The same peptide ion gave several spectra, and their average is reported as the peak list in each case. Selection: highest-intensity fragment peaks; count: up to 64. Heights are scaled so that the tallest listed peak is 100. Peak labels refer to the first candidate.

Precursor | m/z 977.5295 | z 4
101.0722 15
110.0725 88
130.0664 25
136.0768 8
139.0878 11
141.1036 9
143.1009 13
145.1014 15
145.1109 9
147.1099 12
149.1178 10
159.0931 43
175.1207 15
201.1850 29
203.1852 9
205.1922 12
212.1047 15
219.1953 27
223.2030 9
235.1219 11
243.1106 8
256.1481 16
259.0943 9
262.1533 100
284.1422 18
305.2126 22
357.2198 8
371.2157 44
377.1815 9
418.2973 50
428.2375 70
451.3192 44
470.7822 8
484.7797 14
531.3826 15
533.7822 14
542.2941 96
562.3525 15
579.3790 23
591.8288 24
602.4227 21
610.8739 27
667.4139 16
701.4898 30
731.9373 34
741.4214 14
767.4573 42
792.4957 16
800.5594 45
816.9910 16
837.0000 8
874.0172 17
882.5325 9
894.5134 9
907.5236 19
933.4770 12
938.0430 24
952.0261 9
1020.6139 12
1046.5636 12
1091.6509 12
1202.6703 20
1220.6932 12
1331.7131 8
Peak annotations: y1 +K[iTRAQ8plex] 451.3192, y2 +Q 579.3790, y4 +NV 792.4957, y5 +D 907.5236, y6 +L 1020.6139, y7 +A 1091.6509, b1 +[iTRAQ8plex]-I 418.2973, b2 +L 531.3826, b3 +A 602.4227, b4 +V 701.4898, b5 +V 800.5594, b9(2+) 610.8739, b10(2+) +I 667.4139, b11(2+) +E 731.9373, b12(2+) +A 767.4573, b13(2+) +V 816.9910, b14(2+) +N 874.0172, b15(2+) +Q 938.0430, y2-NH3 562.3525, y8-H2O 1202.6703, y9-NH3 1331.7131, internal PH 235.1219, internal NQ 243.1106, internal PW-CO 256.1481, internal PW 284.1422, imm(Q) 101.0722, imm(H) 110.0725, imm(W) 159.0931, intact tag 305.2126
Peptide call: [iTRAQ8plex]-ILAVVPHGEIEAVNQPWTNWQEALDNVQK[iTRAQ8plex] (99%)
Modified residues: an iTRAQ 8-plex tag on the N-terminus and an iTRAQ 8-plex tag on K29; Molecular formula: C163[13C]14H276N46[15N]2O51; Explained intensity: 51%; Bonds covered: 18 of 28; Order taken from the database: P6-E9, P16-E22, N26-V27

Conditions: The sample was taken from Escherichia coli. The fragments were produced by HCD.